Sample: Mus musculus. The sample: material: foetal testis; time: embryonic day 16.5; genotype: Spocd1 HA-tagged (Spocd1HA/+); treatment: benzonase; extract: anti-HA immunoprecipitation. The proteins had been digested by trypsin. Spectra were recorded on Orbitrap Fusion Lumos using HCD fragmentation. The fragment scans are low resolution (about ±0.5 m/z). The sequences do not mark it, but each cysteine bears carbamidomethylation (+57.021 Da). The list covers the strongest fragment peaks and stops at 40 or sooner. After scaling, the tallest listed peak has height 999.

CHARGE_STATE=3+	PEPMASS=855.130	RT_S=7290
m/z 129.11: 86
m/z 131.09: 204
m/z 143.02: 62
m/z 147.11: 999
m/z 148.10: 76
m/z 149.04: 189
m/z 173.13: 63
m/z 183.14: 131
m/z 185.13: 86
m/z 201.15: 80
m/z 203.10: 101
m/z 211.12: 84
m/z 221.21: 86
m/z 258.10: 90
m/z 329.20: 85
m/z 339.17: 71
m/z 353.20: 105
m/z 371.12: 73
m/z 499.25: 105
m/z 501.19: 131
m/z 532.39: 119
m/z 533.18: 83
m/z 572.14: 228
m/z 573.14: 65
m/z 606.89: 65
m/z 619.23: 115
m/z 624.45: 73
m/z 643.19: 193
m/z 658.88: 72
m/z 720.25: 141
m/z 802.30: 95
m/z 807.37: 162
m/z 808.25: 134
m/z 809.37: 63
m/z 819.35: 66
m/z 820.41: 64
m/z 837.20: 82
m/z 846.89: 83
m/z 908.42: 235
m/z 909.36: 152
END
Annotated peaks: 532.39 y4, 619.23 y5, 720.25 y6, 807.37 y7, 908.42 y8, 258.10 b3, 371.12 b4, 499.25 b5, 353.20 b4-H2O, 606.89 b12-H2O 2+, 819.35 b16-H2O 2+, 143.02 a2, 909.36 y8 13C
Suggested sequence: AVSLQPLTYGTVSPIQTSTSPLFR (90%)
Chemical formula: C116H187N29O36
Intensity explained: 29%
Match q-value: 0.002